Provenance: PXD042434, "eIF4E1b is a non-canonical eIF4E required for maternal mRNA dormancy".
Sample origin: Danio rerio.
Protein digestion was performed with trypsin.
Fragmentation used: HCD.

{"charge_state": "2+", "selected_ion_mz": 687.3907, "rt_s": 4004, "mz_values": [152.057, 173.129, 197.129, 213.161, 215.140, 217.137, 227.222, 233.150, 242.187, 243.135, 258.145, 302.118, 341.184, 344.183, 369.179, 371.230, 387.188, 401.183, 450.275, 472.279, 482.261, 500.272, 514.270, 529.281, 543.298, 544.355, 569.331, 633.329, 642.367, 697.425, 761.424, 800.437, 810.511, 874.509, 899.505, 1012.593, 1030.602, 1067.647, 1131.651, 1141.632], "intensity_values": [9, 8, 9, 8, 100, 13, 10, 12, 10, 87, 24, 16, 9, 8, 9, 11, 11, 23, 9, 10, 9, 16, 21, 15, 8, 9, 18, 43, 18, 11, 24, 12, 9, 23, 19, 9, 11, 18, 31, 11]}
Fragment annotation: 213.161 [int(VL)]; 215.140 [a2+]; 233.150 [y2+]; 242.187 [int(LK)]; 243.135 [b2+]; 258.145 [int(TGV)]; 302.118 [int(PGM[Oxidation])]; 344.183 [b3+]; 371.230 [b7++]; 387.188 [int(ETGV)]; 401.183 [int(PGM[Oxidation]V)]; 472.279 [a5+]; 482.261 [b5-H2O+]; 500.272 [b5+]; 514.270 [int(PGM[Oxidation]VL)]; 569.331 [y6-CH4SO+]; 633.329 [y6+]; 697.425 [y7-CH4SO+]; 761.424 [y7+]; 810.511 [y8-CH4SO+]; 874.509 [y8+]; 1012.593 [y10-H2O+]; 1030.602 [y10+]; 1067.647 [y11-CH4SO+]; 1131.651 [y11+]; 1141.632 [b11+]
Proposed peptide: IETGVLKPGM[Oxidation]VLT
Est. probability: 55%
Other candidates: IETGVLKP[Oxidation]GMVLT (40%)
The site of the modification is ambiguous.
Protein: Elongation factor 1-alpha (eef1a1l3, Q7ZWA1)
Location: 292-304
Species: Danio rerio